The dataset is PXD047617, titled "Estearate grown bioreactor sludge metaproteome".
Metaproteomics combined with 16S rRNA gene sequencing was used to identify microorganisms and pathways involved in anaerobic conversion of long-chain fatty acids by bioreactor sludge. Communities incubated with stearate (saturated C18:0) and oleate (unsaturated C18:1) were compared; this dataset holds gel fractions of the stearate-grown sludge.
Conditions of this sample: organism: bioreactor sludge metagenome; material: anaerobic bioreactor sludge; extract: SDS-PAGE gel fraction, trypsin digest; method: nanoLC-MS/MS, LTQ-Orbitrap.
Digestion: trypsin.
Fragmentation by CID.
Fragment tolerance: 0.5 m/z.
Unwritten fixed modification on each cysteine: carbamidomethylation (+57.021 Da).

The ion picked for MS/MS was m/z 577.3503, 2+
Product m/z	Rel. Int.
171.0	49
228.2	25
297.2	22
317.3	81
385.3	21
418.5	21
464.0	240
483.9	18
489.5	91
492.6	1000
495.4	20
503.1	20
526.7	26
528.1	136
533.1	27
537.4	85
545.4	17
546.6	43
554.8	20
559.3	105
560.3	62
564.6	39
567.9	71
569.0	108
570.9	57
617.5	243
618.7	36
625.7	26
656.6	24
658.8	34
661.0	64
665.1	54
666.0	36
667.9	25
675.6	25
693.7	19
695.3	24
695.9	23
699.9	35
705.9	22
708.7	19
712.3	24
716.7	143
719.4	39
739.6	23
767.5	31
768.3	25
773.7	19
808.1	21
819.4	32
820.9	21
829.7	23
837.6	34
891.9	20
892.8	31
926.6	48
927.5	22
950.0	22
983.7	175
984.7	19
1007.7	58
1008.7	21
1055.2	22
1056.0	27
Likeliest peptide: VAGPLVQATGLK
Conf.: very strong
PTMs: none
Formula: C52H92N14O15
Calculated monoisotopic mass: 1152.6867 Da
Observed mass: 1152.686 Da
Residues whose order the peaks leave open: G10-L11
Fragment assignments: b(3) at 228.2 | a(4) at 297.2 | y(3) at 317.3 | y(4) at 418.5 | y(9)(2+) at 464.0 | y(5) at 489.5 | y(10)(2+) at 492.6 | y(11)(2+) at 528.1 | b(6) at 537.4 | y(6) at 617.5 | y(7) at 716.7 | y(8) at 829.7 | b(9) at 837.6 | y(9) at 926.6 | y(9) iso1 at 927.5 | y(10) at 983.7 | y(10) iso1 at 984.7 | b(11) at 1007.7 | b(11) iso1 at 1008.7